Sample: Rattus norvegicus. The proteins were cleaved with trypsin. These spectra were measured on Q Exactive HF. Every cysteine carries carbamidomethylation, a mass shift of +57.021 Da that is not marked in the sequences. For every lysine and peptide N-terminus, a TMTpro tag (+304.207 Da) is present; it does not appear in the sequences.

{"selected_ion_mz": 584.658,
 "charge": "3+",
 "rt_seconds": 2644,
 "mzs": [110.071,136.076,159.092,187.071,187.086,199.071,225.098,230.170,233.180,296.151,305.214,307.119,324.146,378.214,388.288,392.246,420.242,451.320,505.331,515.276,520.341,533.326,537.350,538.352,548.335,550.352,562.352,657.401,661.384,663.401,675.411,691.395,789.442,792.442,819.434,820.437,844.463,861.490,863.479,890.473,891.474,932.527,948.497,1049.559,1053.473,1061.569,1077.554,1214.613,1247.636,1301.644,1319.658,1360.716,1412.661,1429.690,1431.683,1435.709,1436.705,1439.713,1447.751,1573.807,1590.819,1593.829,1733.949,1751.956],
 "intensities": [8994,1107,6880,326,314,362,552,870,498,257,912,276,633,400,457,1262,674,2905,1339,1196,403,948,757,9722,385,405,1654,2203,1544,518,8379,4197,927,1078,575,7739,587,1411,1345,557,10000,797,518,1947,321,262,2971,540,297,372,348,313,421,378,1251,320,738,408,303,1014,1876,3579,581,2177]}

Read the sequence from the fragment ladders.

The precursor appears at m/z 584.658 with charge 3+; its neutral mass is 1750.952 Da.

From the C-terminus, the y series, with water plus one proton (19.018) as its origin:
y1 451.320: +432.302 = K(+304.21)
y2 538.352: +87.032 = S
y3 675.411: +137.059 = H
y4 861.490: +186.079 = W
y5 932.527: +71.037 = A
y6 1061.569: +129.042 = E
y(n) 1247.636: +186.067 = possibly W, or A + D, or E + G (order not shown)
y(n) 1360.716: +113.080 = L/I
Beyond the last y ion, up to the whole peptide (MH+): 391.24 = S with the terminal +304.21

b series (read from the N-terminus; start 1.007, a proton):
b1 392.246: +391.239 = S with the terminal +304.21
b2 505.331: +113.085 = L/I
b3 562.352: +57.021 = G
b4 691.395: +129.043 = E
b5 820.437: +129.042 = E
b6 891.474: +71.037 = A
b7 1077.554: +186.080 = W
b8 1214.613: +137.059 = H
b9 1301.644: +87.031 = S
Beyond the last b ion, up to the whole peptide (MH+, less water): 432.30 = K(+304.21)

The matching sequence is SLGEEAWHSK, which has a calculated mass of 1750.950 Da. These steps cannot tell L from I.

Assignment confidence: 0.99
Assigned peaks:
110.071,imm. H
159.092,imm. W
187.071,internal GE
225.098,internal HS
296.151,internal WH-CO
305.214,whole tag
324.146,internal WH
392.246,b1
451.320,y1
505.331,b2
520.341,y2-H2O
538.352,y2
562.352,b3
657.401,y3-H2O
663.401,a4
675.411,y3
691.395,b4
792.442,a5
820.437,b5
844.463,y4-NH3
861.490,y4
863.479,a6
891.474,b6
932.527,y5
1049.559,a7
1061.569,y6
1077.554,b7
1214.613,b8
1247.636,y8
1301.644,b9
1360.716,y9
1751.956,p